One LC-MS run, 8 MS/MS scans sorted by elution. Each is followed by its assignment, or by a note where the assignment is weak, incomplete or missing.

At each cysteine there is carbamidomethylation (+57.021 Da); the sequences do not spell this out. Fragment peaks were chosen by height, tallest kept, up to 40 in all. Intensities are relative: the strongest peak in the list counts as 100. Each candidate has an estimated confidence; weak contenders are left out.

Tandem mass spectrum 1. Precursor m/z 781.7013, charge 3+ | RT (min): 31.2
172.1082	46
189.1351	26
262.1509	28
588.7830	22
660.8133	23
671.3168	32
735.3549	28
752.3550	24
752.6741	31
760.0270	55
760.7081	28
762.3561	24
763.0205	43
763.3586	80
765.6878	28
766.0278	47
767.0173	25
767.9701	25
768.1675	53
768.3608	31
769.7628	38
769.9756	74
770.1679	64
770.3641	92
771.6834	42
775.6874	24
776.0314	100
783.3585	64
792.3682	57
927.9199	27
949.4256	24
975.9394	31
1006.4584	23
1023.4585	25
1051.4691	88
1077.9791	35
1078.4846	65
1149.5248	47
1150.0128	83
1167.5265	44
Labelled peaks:
- y14-NH3^2+, 660.8133
- b8, 671.3168
- y16^2+, 763.3586
- precursor-H2O^3+, 775.6874
- precursor-NH3^3+, 776.0314
- b16^2+, 783.3585
- b10, 949.4256
- b11, 1006.4584
- y23^2+, 1051.4691
Top candidate: GR[Dimethyl]GGGSGNFMGR[Dimethyl]GGNFGGGGGNFGR
Match confidence: unlikely, 35%

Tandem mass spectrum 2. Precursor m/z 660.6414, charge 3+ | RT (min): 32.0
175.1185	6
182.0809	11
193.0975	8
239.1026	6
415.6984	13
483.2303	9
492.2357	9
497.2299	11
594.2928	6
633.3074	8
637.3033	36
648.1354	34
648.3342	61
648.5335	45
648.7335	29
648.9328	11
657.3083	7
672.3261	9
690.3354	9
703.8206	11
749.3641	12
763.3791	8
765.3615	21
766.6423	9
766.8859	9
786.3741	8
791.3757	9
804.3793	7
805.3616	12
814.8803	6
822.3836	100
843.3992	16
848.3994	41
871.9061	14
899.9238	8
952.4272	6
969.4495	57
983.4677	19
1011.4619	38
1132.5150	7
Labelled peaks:
- y1, 182.0809
- y2, 239.1026
- b10-H2O^2+, 415.6984
- b11-H2O^2+, 497.2299
- b7, 633.3074
- y7, 637.3033
- b8-H2O, 672.3261
- b8, 690.3354
- a9, 763.3791
- y8, 765.3615
- b9, 791.3757
- y9-NH3, 805.3616
- y9, 822.3836
- b10, 848.3994
- b20^2+, 899.9238
- y10-NH3, 952.4272
- y10, 969.4495
- a11, 983.4677
- b11, 1011.4619
- y11, 1132.5150
Top candidate: GGGR[Methyl]GAYGTGYFGQGR[Methyl]GGGGY
Match confidence: likely, 80%

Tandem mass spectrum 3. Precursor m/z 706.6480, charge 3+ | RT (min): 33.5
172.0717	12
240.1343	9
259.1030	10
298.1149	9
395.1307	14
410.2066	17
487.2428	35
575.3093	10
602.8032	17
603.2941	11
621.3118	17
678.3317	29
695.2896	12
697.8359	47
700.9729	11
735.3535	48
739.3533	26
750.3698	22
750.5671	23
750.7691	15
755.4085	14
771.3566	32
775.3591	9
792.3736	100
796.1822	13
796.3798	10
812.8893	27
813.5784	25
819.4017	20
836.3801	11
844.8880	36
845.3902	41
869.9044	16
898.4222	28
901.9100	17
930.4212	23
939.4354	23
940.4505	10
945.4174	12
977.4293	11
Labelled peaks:
- b3, 172.0717
- b4, 259.1030
- b5-H2O, 298.1149
- y6, 621.3118
- y7, 678.3317
- y15^2+, 697.8359
- precursor-NH3^3+, 700.9729
- y8, 735.3535
- y16-CH4SO^2+, 739.3533
- y16^2+, 771.3566
- y9, 792.3736
- y17-CH4SO^2+, 812.8893
- y17-NH3^2+, 836.3801
- y17^2+, 844.8880
- y17^2+ 13C, 845.3902
- y19-CH4SO^2+, 898.4222
- y18^2+, 901.9100
- y19^2+, 930.4212
- y10, 939.4354
Top candidate: GGGSGNFM[Oxidation]GR[Methyl]GGNFGGGGGNFGR[Methyl]
Match confidence: likely, 80%

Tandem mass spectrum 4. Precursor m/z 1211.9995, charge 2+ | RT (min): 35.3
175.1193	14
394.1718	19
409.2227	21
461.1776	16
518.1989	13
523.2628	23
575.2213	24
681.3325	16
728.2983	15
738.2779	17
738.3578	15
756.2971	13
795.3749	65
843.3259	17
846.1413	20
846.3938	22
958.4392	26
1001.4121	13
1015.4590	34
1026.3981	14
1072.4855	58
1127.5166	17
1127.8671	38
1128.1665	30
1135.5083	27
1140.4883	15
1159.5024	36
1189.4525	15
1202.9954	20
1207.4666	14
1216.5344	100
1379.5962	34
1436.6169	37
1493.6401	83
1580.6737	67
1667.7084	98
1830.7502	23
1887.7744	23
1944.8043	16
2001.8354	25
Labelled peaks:
- y1, 175.1193
- y3, 409.2227
- b6-H2O, 461.1776
- b7-H2O, 518.1989
- y4, 523.2628
- b8-H2O, 575.2213
- y6, 681.3325
- a9, 728.2983
- b9-H2O, 738.2779
- y7, 738.3578
- b9, 756.2971
- y8, 795.3749
- b10, 843.3259
- y9, 958.4392
- y22^2+, 1001.4121
- y10, 1015.4590
- b13-H2O, 1026.3981
- y11, 1072.4855
- y12, 1159.5024
- b14-H2O, 1189.4525
- precursor-H2O^2+, 1202.9954
- b14, 1207.4666
- y13, 1216.5344
- y14, 1379.5962
- y15, 1436.6169
- y16, 1493.6401
- y17, 1580.6737
- y18, 1667.7084
- y19, 1830.7502
- y20, 1887.7744
- y21, 1944.8043
- y22, 2001.8354
Top candidate: SGGGYGGGYSSGGYGSGGYGGSANSFR
Match confidence: confident, 99%

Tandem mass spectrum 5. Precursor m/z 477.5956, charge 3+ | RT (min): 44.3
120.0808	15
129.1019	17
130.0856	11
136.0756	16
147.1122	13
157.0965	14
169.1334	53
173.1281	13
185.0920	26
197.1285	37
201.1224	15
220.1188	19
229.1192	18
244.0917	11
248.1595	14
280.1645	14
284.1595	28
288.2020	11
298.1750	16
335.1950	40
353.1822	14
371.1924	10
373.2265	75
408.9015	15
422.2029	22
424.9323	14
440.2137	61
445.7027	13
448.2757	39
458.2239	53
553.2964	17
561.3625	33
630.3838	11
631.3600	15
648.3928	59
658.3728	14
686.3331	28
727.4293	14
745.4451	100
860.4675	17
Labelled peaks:
- y1-H2O, 129.1019
- y1-NH3, 130.0856
- y1, 147.1122
- int PS-CO, 157.0965
- a2, 169.1334
- int SI-CO, 173.1281
- int PS, 185.0920
- b2, 197.1285
- int SI, 201.1224
- int ID, 229.1192
- y2, 248.1595
- int PSL-H2O, 280.1645
- b3, 284.1595
- int PSL, 298.1750
- y3, 335.1950
- b4-H2O, 353.1822
- b4, 371.1924
- y7^2+, 373.2265
- b5-H2O, 440.2137
- y4, 448.2757
- b5, 458.2239
- b6-H2O, 553.2964
- y5, 561.3625
- y6-H2O, 630.3838
- y6-NH3, 631.3600
- y6, 648.3928
- b7, 686.3331
- y7-H2O, 727.4293
- y7, 745.4451
- y8, 860.4675
Top candidate: PVSSSIDPSLLSTK
Match confidence: confident, 99%

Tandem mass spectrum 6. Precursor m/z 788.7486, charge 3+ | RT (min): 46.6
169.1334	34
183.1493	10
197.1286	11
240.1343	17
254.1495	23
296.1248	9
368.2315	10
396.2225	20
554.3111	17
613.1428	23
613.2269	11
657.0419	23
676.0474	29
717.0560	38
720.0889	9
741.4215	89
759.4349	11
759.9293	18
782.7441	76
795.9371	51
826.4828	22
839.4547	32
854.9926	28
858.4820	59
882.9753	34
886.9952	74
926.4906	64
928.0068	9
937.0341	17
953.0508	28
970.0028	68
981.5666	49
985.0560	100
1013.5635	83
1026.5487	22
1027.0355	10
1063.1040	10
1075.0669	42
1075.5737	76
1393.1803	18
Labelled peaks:
- b3-NH3, 296.1248
- precursor-H2O^3+, 782.7441
- y14^2+, 795.9371
- y15^2+, 839.4547
- y16^2+, 882.9753
- y17^2+, 926.4906
- y18^2+, 970.0028
- y19^2+, 1026.5487
- y20^2+, 1075.0669
- y20^2+ 13C, 1075.5737
Top candidate: QSPLSSSSPFSNR[Dimethyl]PPLPPTPSR
Match confidence: unlikely, 30%

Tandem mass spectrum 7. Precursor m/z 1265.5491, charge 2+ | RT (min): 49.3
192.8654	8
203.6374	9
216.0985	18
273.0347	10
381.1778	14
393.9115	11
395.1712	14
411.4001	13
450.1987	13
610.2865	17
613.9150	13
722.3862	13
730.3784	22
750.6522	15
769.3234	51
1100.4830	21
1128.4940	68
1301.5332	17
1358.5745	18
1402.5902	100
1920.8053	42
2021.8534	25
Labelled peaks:
- int NT, 216.0985
- y3, 381.1778
- int FSNT, 450.1987
- y5, 610.2865
- b7, 769.3234
- b10, 1100.4830
- y10, 1128.4940
- b12, 1301.5332
- b13, 1402.5902
- b18, 1920.8053
- b19, 2021.8534
Top candidate: GGYDGYRPSFSNTPNSGYTQSQF
Match confidence: probable, 90%

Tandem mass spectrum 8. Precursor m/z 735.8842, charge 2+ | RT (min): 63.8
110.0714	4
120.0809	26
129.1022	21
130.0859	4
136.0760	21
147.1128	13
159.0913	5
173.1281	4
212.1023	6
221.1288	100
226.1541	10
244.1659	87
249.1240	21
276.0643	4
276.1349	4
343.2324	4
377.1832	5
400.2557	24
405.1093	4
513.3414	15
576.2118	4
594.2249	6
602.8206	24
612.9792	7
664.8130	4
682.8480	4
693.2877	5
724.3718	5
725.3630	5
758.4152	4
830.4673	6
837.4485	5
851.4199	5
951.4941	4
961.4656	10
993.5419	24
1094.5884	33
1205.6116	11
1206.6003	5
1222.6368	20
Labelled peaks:
- imm(F), 120.0809
- y1-H2O, 129.1022
- y1-NH3, 130.0859
- imm(Y), 136.0760
- y1, 147.1128
- imm(W), 159.0913
- a2, 221.1288
- y2-H2O, 226.1541
- y2, 244.1659
- b2, 249.1240
- int FQ, 276.1349
- y3, 343.2324
- b3, 377.1832
- y4, 400.2557
- y5, 513.3414
- y10-H2O^2+, 602.8206
- y7, 830.4673
- y8, 993.5419
- y9, 1094.5884
- y10-NH3, 1205.6116
- y10, 1222.6368
Top candidate: TFQTYW[Dioxidation]VLGVPK
Match confidence: probable, 90%

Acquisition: The biological material was derived from Homo sapiens. Peptides were produced with trypsin as the protease. Fragmentation was carried out by HCD.